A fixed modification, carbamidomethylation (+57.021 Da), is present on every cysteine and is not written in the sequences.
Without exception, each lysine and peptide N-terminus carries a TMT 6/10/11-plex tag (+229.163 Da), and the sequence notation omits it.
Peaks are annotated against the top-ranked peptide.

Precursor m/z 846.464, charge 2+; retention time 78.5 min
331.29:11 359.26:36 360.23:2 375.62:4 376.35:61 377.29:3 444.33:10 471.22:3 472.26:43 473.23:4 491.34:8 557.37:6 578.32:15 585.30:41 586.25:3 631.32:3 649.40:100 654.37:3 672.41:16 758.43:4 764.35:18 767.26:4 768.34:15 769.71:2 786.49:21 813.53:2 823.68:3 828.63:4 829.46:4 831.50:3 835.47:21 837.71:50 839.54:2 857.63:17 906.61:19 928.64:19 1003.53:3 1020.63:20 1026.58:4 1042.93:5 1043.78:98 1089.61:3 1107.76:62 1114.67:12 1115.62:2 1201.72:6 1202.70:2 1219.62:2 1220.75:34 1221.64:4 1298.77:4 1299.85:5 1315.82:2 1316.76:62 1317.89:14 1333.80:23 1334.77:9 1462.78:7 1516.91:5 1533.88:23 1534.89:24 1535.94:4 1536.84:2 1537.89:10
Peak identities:
376.35,y1+
491.34,y2+
578.32,y3+
649.40,y4+
764.35,y5+
835.47,y6+
906.61,y7+
1020.63,y8+
1107.76,y9+
1220.75,y10+
1333.80,y11+
359.26,b1+
472.26,b2+
585.30,b3+
672.41,b4+
786.49,b5+
857.63,b6+
928.64,b7+
1043.78,b8+
1114.67,b9+
1201.72,b10+
1316.76,b11+
1003.53,y8-NH3+
1089.61,y9-H2O+
1315.82,y11-H2O+
654.37,b4-H2O+
839.54,b6-H2O+
1026.58,b8-NH3+
1298.77,b11-H2O+
331.29,a1+
444.33,a2+
557.37,a3+
837.71,precursor-H2O++
360.23,b1+ isotope
377.29,y1+ isotope
473.23,b2+ isotope
586.25,b3+ isotope
1115.62,b9+ isotope
1221.64,y10+ isotope
1317.89,b11+ isotope
1334.77,y11+ isotope
Ranking:
- EIISNAADASDK - 99%
PTMs: only the fixed ones | Chemical formula: C66[13C]8H124N16[15N]2O26 | Calculated monoisotopic mass: 1690.9143 Da | Cleavages seen: 11 of 11 | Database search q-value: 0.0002 | Observed mass: 1690.913 Da | Residues whose order the peaks leave open: none

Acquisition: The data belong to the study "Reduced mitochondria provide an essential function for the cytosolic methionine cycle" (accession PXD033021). Taxonomy: Paratrimastix pyriformis. Digestion protease: trypsin. How were the spectra acquired? On Orbitrap Fusion, using CID. Fragment m/z values are accurate only to about 0.5.